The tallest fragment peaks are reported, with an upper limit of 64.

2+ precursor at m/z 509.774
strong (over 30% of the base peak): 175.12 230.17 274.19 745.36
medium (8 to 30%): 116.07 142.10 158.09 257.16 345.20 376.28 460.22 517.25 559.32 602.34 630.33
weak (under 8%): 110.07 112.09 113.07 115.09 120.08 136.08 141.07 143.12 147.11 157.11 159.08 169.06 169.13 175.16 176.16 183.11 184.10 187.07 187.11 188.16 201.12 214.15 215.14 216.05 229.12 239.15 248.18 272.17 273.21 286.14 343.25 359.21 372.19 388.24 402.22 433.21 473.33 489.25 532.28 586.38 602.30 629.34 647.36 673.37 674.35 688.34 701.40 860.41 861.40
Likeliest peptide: (tmt)-DDGLDVR, fair, 80%; (tmt)-DDGIDVR, speculative, 15%
Ions assigned for the leading candidate: 112.09 -> immonium R-NH3, 157.11 -> y1-H2O+, 158.09 -> y1-NH3+, 175.12 -> y1+, 201.12 -> internal LD-CO, 229.12 -> internal LD, 230.17 -> intact tag, 257.16 -> y2-NH3+, 274.19 -> y2+, 286.14 -> internal DGL, 345.20 -> b1+, 372.19 -> y3-NH3+, 460.22 -> b2+, 489.25 -> a3+, 517.25 -> b3+, 559.32 -> y5+, 602.34 -> a4+, 630.33 -> b4+, 674.35 -> y6+, 745.36 -> b5+

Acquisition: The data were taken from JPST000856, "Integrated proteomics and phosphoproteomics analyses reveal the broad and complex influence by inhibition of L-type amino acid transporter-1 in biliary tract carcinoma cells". Sample from Homo sapiens. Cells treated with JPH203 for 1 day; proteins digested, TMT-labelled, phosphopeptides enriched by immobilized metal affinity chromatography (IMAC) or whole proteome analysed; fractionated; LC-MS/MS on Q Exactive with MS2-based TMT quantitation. Sample conditions: strain: KKU-100; material: biliary tract cancer cells; extract: whole proteome. The protease used was trypsin. The data come from Q Exactive.